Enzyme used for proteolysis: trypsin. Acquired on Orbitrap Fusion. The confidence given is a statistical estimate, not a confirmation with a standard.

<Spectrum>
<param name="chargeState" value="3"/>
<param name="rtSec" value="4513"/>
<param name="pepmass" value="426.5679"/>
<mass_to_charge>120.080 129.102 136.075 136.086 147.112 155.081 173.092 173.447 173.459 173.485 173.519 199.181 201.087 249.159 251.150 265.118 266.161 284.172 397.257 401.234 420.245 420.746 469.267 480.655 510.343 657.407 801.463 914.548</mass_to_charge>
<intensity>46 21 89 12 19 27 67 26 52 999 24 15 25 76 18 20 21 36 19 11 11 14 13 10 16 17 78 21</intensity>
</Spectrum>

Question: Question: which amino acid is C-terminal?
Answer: Lysine, i.e. K.

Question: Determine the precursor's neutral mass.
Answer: Neutral mass = 3 × (m/z − 1.00728) = 1276.682 Da.

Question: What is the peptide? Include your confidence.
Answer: AEYLGSFLLHK
Chance of being right: 99%
Alternative assignments: n/a

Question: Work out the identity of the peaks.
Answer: [(136.075, "imm. Y"), (801.463, "y7"), (173.092, "a2"), (120.080, "imm. F"), (284.172, "y2"), (201.087, "b2"), (914.548, "y8"), (266.161, "y2-H2O"), (129.102, "y1-H2O"), (147.112, "y1"), (397.257, "y3"), (657.407, "y5"), (510.343, "y4"), (401.234, "y7++")]

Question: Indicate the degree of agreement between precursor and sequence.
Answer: A theoretical m/z of 426.5678 puts the error at +0.2 ppm.

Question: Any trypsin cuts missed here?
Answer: No site was missed.

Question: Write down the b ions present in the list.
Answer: b2.